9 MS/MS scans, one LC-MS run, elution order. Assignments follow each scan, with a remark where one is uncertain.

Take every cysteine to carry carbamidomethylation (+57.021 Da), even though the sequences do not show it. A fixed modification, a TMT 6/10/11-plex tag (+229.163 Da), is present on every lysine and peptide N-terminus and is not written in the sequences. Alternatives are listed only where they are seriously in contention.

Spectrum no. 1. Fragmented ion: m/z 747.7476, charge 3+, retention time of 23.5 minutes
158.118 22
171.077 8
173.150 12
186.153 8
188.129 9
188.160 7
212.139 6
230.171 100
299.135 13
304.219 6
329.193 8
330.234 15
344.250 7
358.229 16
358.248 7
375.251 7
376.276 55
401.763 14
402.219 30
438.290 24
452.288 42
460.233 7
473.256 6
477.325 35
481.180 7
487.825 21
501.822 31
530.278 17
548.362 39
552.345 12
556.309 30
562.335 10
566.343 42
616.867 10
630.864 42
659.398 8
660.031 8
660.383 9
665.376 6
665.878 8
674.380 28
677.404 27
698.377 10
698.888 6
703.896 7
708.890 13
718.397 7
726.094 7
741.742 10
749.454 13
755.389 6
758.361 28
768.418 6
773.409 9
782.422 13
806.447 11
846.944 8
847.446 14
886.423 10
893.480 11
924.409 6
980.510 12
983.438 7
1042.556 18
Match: QKSTVEESSEEATK with an M+1 precursor (secure, 99%)
Mods: only the fixed ones
From protein: Cardiomyopathy-associated protein 5 (Cmya5, Q70KF4)
Precursor neutral mass: 2240.221 Da (M+1 peak)
Ion assignments: whole tag = 230.171, a(1) = 330.234, b(1) = 358.229, b(2)^2 = 358.248, y(1) = 376.276, b(3)^2 = 401.763, b(4)^2 = 452.288, y(2) = 477.325, b(5)^2 = 501.822, y(3) = 548.362, b(6)^2 = 566.343, b(7)^2 = 630.864, y(4)-H2O = 659.398, y(4)-NH3 = 660.383, b(8)-H2O^2 = 665.376, b(8)-H2O^2 13C = 665.878, b(8)^2 = 674.380, y(4) = 677.404, b(9)-H2O^2 = 708.890, parent-NH3^3 = 741.742, b(10)-H2O^2 = 773.409, b(10)^2 = 782.422, y(5) = 806.447, b(11)^2 = 846.944, b(11)^2 13C = 847.446, y(6) = 893.480, y(7) = 980.510

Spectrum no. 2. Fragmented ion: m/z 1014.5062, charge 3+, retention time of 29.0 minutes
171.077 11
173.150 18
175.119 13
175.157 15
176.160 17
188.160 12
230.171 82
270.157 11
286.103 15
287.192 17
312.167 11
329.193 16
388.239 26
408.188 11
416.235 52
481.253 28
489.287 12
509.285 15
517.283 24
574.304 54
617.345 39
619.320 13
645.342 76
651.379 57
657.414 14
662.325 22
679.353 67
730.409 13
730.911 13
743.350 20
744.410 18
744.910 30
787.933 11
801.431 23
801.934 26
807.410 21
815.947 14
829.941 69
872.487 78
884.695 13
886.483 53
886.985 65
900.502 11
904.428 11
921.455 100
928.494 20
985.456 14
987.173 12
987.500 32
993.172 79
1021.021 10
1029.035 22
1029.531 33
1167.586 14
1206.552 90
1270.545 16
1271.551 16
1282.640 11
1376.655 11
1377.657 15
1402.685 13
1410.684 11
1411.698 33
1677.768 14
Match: unknown
Precursor neutral mass: 3040.497 Da

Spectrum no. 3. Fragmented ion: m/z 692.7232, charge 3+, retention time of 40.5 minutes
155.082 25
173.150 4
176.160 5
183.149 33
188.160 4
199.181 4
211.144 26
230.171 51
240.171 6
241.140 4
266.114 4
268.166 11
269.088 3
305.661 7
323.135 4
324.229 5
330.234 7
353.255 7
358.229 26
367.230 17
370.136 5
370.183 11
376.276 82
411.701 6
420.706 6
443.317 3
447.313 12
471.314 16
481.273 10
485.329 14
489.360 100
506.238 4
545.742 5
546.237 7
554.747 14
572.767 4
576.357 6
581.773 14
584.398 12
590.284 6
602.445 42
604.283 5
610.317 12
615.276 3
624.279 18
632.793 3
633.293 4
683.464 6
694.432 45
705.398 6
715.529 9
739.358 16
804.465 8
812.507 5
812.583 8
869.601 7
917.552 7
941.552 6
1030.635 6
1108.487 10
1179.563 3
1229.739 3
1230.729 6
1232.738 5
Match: HNEETGD[Dehydrated]NVGPLIIK (favoured, 75%); or HNEET[Dehydrated]GDNVGPLIIK (outside chance, 10%)
From protein: CDGSH iron-sulfur domain-containing protein 1 (Cisd1, Q91WS0)
Precursor neutral mass: 2075.148 Da
Ion assignments, assuming the first: internal GP = 155.082, internal PL-CO = 183.149, internal PL = 211.144, whole tag = 230.171, b(2)^2 = 241.140, internal GPL = 268.166, internal GD[Dehydrated]N = 269.088, b(3)^2 = 305.661, internal PLI = 324.229, b(1) = 367.230, internal TGD[Dehydrated]N = 370.136, b(4)^2 = 370.183, y(1) = 376.276, b(5)-H2O^2 = 411.701, b(5)^2 = 420.706, b(2) = 481.273, y(2) = 489.360, b(8)-H2O^2 = 545.742, b(8)-NH3^2 = 546.237, b(8)^2 = 554.747, y(3) = 602.445, b(9)^2 = 604.283, b(3) = 610.317, b(10)-NH3^2 = 624.279, b(10)^2 = 632.793, b(10)^2 13C = 633.293, y(4) = 715.529, b(4) = 739.358, y(5) = 812.583, y(6) = 869.601, b(8) = 1108.487

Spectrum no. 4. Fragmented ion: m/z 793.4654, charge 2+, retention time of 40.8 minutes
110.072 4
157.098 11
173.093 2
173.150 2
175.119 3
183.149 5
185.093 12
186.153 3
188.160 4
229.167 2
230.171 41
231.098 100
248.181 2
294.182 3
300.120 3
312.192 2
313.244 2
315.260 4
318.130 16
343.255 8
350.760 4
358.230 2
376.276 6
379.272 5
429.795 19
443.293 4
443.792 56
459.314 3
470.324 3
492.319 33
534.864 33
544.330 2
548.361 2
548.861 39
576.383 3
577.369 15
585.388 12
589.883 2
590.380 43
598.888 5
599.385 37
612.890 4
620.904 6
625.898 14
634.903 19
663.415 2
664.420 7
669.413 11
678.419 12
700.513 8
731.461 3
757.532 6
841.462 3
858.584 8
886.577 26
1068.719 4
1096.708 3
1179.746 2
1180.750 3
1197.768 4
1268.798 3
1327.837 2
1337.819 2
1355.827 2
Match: LKGEPLTASPD (secure, 99%)
Mods: only the fixed ones
From protein: Titin (Ttn, A2ASS6)
Precursor neutral mass: 1584.916 Da
Ion assignments: internal SP-CO = 157.098, internal TA = 173.093, internal SP = 185.093, whole tag = 230.171, y(2) = 231.098, internal PLT-H2O = 294.182, y(3)-H2O = 300.120, internal PLT = 312.192, a(1) = 315.260, y(3) = 318.130, b(1) = 343.255, b(5)^2 = 492.319, internal KGE = 544.330, b(6)^2 = 548.861, b(7)-H2O^2 = 590.380, b(7)^2 = 599.385, b(8)-H2O^2 = 625.898, b(8)^2 = 634.903, b(9)-H2O^2 = 669.413, b(9)^2 = 678.419, b(2) = 700.513, b(3) = 757.532, a(4) = 858.584, b(4) = 886.577, a(6) = 1068.719, b(6) = 1096.708, b(7)-H2O = 1179.746, b(7)-H2O 13C = 1180.750, b(7) = 1197.768, b(8) = 1268.798, a(9) = 1327.837, b(9)-H2O = 1337.819, b(9) = 1355.827

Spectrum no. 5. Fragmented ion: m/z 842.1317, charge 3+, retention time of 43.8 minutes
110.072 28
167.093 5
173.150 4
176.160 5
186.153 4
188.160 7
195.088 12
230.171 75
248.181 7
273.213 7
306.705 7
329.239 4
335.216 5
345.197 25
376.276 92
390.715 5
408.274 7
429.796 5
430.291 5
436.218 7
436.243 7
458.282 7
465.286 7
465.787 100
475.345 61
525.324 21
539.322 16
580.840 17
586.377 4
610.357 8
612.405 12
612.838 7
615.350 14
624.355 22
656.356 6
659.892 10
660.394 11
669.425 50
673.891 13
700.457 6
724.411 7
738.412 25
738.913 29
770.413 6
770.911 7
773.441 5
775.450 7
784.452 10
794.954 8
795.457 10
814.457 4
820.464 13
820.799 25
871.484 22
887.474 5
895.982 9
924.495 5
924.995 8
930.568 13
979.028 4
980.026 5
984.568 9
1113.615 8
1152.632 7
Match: DLKDFM[Oxidation]SVELSDGHVK with an M+1 precursor (secure, 99%)
Mods: oxidation on M6
From protein: Laminin subunit alpha-2 (Lama2, Q60675)
Precursor neutral mass: 2523.373 Da (M+1 peak)
Ion assignments: imm H = 110.072, internal GH-CO = 167.093, internal GH = 195.088, whole tag = 230.171, y(3)^2 = 306.705, y(4)^2 = 335.216, b(1) = 345.197, y(1) = 376.276, b(3)^2 = 408.274, a(2) = 430.291, y(6)^2 = 436.243, b(2) = 458.282, b(4)^2 = 465.787, y(2) = 475.345, b(5)^2 = 539.322, internal LKD = 586.377, y(3) = 612.405, b(6)^2 = 612.838, b(7)^2 = 656.356, y(4) = 669.425, b(9)^2 = 770.413, b(9)^2 13C = 770.911, y(5) = 784.452, parent-CH4SO^3 = 820.464, parent-CH4SO^3 13C = 820.799, y(6) = 871.484, b(4) = 930.568, y(7) = 984.568, y(8) = 1113.615

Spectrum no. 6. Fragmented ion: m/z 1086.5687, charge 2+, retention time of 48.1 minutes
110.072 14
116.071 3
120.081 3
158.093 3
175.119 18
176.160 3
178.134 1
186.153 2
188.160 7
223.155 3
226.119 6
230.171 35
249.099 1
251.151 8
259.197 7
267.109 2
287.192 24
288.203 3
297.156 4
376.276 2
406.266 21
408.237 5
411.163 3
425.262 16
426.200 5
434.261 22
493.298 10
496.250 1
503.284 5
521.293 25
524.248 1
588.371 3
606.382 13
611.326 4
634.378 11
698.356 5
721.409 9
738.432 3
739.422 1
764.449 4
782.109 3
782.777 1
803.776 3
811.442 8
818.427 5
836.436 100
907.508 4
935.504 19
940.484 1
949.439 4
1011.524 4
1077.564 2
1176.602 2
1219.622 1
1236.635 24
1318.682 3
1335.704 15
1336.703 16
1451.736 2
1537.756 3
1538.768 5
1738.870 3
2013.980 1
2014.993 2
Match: GFSLSDVPQAEISGEHLR with an M+1 precursor (secure, 99%)
Mods: only the fixed ones
From protein: Glypican-1 (Gpc1, Q9QZF2)
Precursor neutral mass: 2171.123 Da (M+1 peak)
Ion assignments: imm H = 110.072, imm F = 120.081, y(1)-NH3 = 158.093, y(1) = 175.119, internal HL-CO = 223.155, internal PQ = 226.119, whole tag = 230.171, internal EH-H2O = 249.099, internal HL = 251.151, a(1) = 259.197, internal EH = 267.109, b(1) = 287.192, y(2) = 288.203, internal PQA = 297.156, a(2) = 406.266, y(3)-NH3 = 408.237, internal SGEH = 411.163, y(3) = 425.262, internal PQAE = 426.200, b(2) = 434.261, a(3) = 493.298, b(3)-H2O = 503.284, b(3) = 521.293, a(4) = 606.382, y(5) = 611.326, b(4) = 634.378, y(6) = 698.356, b(5) = 721.409, y(7) = 811.442, b(6)-H2O = 818.427, b(6) = 836.436, a(7) = 907.508, b(7) = 935.504, y(8) = 940.484, y(9) = 1011.524, parent-NH3^2 = 1077.564, y(11) = 1236.635, y(12)-NH3 = 1318.682, y(12) = 1335.704, y(12) 13C = 1336.703, y(14) = 1537.756, y(14) 13C = 1538.768

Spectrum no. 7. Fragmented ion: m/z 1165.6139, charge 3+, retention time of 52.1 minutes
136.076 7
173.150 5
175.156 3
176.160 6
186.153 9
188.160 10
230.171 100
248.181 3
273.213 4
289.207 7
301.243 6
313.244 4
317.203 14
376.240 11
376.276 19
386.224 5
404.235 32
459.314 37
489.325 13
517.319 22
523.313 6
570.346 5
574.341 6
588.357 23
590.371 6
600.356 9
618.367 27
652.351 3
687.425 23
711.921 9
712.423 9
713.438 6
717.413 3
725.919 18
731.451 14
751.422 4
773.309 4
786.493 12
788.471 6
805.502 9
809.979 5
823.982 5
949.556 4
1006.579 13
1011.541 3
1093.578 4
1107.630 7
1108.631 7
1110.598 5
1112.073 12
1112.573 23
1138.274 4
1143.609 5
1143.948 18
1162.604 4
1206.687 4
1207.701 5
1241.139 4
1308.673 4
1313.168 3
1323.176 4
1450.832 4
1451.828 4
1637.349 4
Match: SSITLGW[Oxidation]SKPVYDGGSDVTGYVVEM[Oxidation]K (outside chance, 25%); or SSITLGWSKP[Oxidation]VYDGGSDVTGYVVEM[Oxidation]K (outside chance, 10%)
Precursor neutral mass: 3493.820 Da
Ion assignments, assuming the first: imm Y = 136.076, whole tag = 230.171, a(1) = 289.207, b(1) = 317.203, a(2) = 376.240, y(1) = 376.276, b(2)-H2O = 386.224, b(2) = 404.235, y(2)-CH4SO = 459.314, a(3) = 489.325, b(3) = 517.319, y(2) = 523.313, y(3)-CH4SO = 588.357, a(4) = 590.371, b(4)-H2O = 600.356, b(4) = 618.367, y(3) = 652.351, y(4)-CH4SO = 687.425, b(5)-H2O = 713.438, b(5) = 731.451, y(4) = 751.422, y(5)-CH4SO = 786.493, b(6) = 788.471, y(6)-CH4SO = 949.556, y(7)-CH4SO = 1006.579, y(8)-CH4SO = 1107.630, y(8)-CH4SO 13C = 1108.631, b(18)^2 = 1162.604, y(9)-CH4SO = 1206.687, y(9)-CH4SO 13C = 1207.701, b(21)^2 = 1323.176

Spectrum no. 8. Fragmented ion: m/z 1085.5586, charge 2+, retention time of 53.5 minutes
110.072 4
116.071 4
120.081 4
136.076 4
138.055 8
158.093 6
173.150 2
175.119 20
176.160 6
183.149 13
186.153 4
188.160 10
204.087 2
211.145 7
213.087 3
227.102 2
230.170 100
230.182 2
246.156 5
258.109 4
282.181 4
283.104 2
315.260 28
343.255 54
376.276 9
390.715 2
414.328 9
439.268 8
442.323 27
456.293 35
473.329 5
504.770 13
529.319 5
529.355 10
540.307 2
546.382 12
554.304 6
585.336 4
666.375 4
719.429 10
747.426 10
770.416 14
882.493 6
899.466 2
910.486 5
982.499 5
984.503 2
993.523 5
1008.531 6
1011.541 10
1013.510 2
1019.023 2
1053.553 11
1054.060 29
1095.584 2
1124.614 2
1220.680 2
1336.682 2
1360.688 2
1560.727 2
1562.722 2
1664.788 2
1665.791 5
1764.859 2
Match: LVSW[Dioxidation]YTLM[Oxidation]EGQEPIAR (probable, 90%)
Mods: dioxidation on W4 and oxidation on M8
From protein: Ubiquitin carboxyl-terminal hydrolase 15 (Usp15, Q8R5H1)
Precursor neutral mass: 2169.103 Da
Ion assignments: imm Y = 136.076, y(1)-NH3 = 158.093, y(1) = 175.119, internal PI-CO = 183.149, internal PI = 211.145, internal EP = 227.102, whole tag = 230.170, y(2) = 246.156, internal QE = 258.109, internal PIA = 282.181, a(1) = 315.260, b(1) = 343.255, a(2) = 414.328, y(4)-NH3 = 439.268, b(2) = 442.323, y(4) = 456.293, b(3) = 529.355, y(5) = 585.336, a(4) = 719.429, b(4) = 747.426, y(7) = 770.416, a(5) = 882.493, y(8) = 899.466, b(5) = 910.486, y(9)-CH4SO = 982.499, b(6)-H2O = 993.523, b(6) = 1011.541, parent-CH4SO^2 = 1053.553, y(10)-CH4SO = 1095.584, b(7) = 1124.614, y(14)-CH4SO = 1664.788

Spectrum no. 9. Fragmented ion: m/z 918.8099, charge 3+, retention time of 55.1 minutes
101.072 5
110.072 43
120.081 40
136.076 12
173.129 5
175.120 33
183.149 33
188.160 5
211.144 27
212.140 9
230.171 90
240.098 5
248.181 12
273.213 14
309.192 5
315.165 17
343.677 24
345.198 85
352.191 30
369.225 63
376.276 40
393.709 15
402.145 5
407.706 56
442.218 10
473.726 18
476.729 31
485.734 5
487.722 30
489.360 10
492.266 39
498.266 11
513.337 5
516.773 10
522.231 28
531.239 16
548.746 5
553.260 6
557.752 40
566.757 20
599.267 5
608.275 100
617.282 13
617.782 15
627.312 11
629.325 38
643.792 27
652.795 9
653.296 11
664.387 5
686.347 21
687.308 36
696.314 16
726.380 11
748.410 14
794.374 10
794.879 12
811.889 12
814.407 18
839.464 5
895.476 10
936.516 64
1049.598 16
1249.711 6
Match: N[Deamidated]FHGQCSATASLTVLPLVEEPPR with an M+1 precursor (probable, 85%)
Mods: deamidation on N1
From protein: Titin (Ttn, A2ASS6)
Precursor neutral mass: 2753.408 Da (M+1 peak)
Ion assignments: imm Q = 101.072, imm H = 110.072, imm F = 120.081, y(1) = 175.120, internal LP-CO = 183.149, internal LP = 211.144, whole tag = 230.171, b(3)^2 = 315.165, b(4)^2 = 343.677, b(1) = 345.198, y(3) = 369.225, b(5)^2 = 407.706, b(6)^2 = 487.722, b(2) = 492.266, y(4) = 498.266, b(7)-H2O^2 = 522.231, b(7)^2 = 531.239, b(8)-H2O^2 = 557.752, b(8)^2 = 566.757, b(9)-H2O^2 = 608.275, b(9)^2 = 617.282, b(9)^2 13C = 617.782, y(5) = 627.312, b(3) = 629.325, b(10)-H2O^2 = 643.792, b(10)^2 = 652.795, b(10)^2 13C = 653.296, b(4) = 686.347, b(11)-H2O^2 = 687.308, b(11)^2 = 696.314, y(6) = 726.380, b(13)-H2O^2 = 794.374, b(13)-H2O^2 13C = 794.879, b(5) = 814.407, y(7) = 839.464, y(8) = 936.516, y(9) = 1049.598, y(11) = 1249.711

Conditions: Sample source (organism): Mus musculus. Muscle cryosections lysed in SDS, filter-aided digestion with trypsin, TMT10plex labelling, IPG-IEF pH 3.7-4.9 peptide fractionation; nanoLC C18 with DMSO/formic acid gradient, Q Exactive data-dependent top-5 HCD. Recorded for this sample: strain: C57BL/6 background; material: tibialis anterior muscle; health: mixed: healthy and Duchenne muscular dystrophy models; time: 16 weeks of age; multiplexed genotypes: wild type, mdx, mdx52 (3 mice each); fraction: IEF fraction 56. Protease for the digest: trypsin. Precursors were fragmented using HCD; instrument: Q Exactive.